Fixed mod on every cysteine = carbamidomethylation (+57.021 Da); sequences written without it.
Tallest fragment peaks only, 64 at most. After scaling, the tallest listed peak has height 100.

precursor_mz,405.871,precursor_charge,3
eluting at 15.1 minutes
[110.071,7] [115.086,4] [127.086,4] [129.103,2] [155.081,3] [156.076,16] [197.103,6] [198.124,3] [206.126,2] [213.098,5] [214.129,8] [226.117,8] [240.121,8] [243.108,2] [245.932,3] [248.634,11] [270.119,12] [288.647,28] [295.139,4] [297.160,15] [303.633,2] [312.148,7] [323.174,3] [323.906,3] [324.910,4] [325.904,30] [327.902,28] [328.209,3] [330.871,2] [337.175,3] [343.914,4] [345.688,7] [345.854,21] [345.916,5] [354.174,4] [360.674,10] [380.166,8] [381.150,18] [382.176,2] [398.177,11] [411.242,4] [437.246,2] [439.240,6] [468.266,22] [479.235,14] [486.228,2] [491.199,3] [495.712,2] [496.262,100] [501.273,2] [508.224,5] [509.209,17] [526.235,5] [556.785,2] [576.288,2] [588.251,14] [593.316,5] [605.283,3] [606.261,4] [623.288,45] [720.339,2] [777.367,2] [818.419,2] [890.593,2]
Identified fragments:
156.076: y1
213.098: y2
270.119: y3
398.177: y4
526.235: y5
623.288: y6
312.148: y6²⁺
720.339: y7
360.674: y7²⁺
777.367: y8
214.129: b2
439.240: b4
496.262: b5
248.634: b5²⁺
593.316: b6
297.160: b6²⁺
345.688: b7²⁺
818.419: b8
380.166: y4-H2O
381.150: y4-NH3
509.209: y5-NH3
606.261: y6-NH3
303.633: y6-NH3²⁺
197.103: b2-NH3
479.235: b5-NH3
240.121: b5-NH3²⁺
576.288: b6-NH3
288.647: b6-NH3²⁺
337.175: b7-NH3²⁺
411.242: a4
468.266: a5
127.086: internal GP-CO
155.081: internal GP
198.124: internal PQ-CO
226.117: internal PQ
243.108: internal QGG
354.174: internal PQQ
110.071: immonium H
Interpretation: GRPQGPPQQGGH
How sure: 99%
Modified residues: none
Elemental formula: C50H78N20O16
Matched intensity: 73%
Bonds covered: 9 of 11
Source protein: Salivary acidic proline-rich phosphoprotein 1/2 (PRH1, P02810)
Taxon: Homo sapiens
Observed mass: 1214.591 Da
Order not fixed by the main ion series: G1-R2, P3-Q4

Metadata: The sample derives from Homo sapiens. The peptide ions were fragmented by HCD.